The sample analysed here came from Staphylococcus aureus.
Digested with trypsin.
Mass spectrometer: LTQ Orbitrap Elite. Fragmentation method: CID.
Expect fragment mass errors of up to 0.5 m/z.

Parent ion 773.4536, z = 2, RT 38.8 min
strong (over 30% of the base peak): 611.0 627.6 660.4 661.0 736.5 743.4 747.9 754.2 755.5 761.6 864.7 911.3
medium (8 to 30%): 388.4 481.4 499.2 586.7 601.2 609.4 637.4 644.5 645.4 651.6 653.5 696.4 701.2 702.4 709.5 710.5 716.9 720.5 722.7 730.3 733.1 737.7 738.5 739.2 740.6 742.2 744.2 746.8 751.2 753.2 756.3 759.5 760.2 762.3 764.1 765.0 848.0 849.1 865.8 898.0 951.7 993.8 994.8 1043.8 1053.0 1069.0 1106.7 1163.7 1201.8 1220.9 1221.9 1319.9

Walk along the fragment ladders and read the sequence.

Neutral precursor mass: 1544.893 Da, from m/z 773.4536 at charge 2+.

The y series goes from the C-terminus, and its starting value is water plus a proton (19.018):
y ion 637.4: +618.4 = a stretch of undetermined residues
y ion 736.5: +99.1 = V
y ion 864.7: +128.2 = K/Q
y ion 993.8: +129.1 = E
y ion 1106.7: +112.9 = L/I
y ion 1163.7: +57.0 = G
y ion 1220.9: +57.2 = G
y ion 1319.9: +99.0 = V
The last y ion falls 226.0 short of MH+, which corresponds to possibly E + P, or L/I + L/I

Sequence with mass gaps: [226.0]VGGLE(K/Q)V[618.4]. Mass does not tell L from I, so L stands for either.

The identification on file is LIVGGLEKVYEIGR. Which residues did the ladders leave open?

The gap of 226.0 is LI, calculated 226.168.
The gap of 618.4 is YEIGR, calculated 618.313.
The peptide's calculated mass is 1544.893 Da.

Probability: 99%
Fragment matches: 637.4 [y5] | 736.5 [y6] | 864.7 [y7] | 993.8 [y8] | 1106.7 [y9] | 1163.7 [y10] | 1220.9 [y11] | 611.0 [y11++] | 1319.9 [y12] | 660.4 [y12++] | 1201.8 [b11] | 865.8 [y7 iso1] | 1221.9 [y11 iso1]